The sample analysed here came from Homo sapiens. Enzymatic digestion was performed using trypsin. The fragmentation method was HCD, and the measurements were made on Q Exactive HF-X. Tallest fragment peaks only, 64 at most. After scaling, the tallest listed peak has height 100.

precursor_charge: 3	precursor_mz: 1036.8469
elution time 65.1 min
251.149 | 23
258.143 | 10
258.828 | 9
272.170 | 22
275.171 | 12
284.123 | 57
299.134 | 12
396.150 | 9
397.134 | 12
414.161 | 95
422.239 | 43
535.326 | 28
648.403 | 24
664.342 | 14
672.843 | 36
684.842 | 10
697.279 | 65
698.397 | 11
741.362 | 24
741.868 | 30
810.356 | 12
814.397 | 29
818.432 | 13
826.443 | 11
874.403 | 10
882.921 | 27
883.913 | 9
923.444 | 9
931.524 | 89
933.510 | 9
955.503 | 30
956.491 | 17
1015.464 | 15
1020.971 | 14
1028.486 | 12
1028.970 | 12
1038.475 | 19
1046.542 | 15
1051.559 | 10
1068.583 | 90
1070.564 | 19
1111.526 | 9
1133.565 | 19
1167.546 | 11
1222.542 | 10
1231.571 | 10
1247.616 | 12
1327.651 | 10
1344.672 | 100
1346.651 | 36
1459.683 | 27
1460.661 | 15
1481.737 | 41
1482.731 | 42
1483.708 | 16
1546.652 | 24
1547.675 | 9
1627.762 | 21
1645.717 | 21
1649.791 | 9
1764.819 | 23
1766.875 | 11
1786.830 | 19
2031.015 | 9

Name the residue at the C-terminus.
Lysine (K)

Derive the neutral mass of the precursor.
3107.519 Da. Working: subtract the proton mass 1.00728 from the m/z, then multiply by 3.

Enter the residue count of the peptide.
The peptide has 28 residues.

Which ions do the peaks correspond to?
251.149 (b(2)), 258.143 (y(2)-NH3), 275.171 (y(2)), 284.123 (DPA internal), 299.134 (PNS internal), 414.161 (PNSD internal), 422.239 (y(3)), 535.326 (b(5)), 648.403 (y(5)), 664.342 (y(12)-NH3++), 672.843 (y(12)++), 698.397 (b(6)), 741.362 (b(13)++), 741.868 (b(13)++ M+1), 814.397 (y(15)++), 826.443 (b(7)), 874.403 (b(16)-NH3++), 882.921 (b(16)++), 931.524 (y(8)), 955.503 (b(8)), 1020.971 (y(19)++), 1046.542 (y(9)), 1051.559 (b(9)-NH3), 1068.583 (b(9)), 1133.565 (y(10)), 1222.542 (b(23)-NH3++), 1247.616 (y(11)), 1327.651 (y(12)-NH3), 1344.672 (y(12)), 1459.683 (y(13)), 1481.737 (b(13)), 1482.731 (b(13) M+1), 1627.762 (y(15)), 1649.791 (b(15)), 1764.819 (b(16))

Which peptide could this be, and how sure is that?
IHKGVYQELPNSDPADPNSDPADLIFQK [confident]

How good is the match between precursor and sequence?
That is an error of -0.4 ppm, since the calculated m/z is 1036.8473.

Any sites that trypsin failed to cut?
1 altogether: after K3.

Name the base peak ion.
Ion y(12) is the peak at m/z 1344.672: the last 12 residues (PNSDPADLIFQK), charge 1+.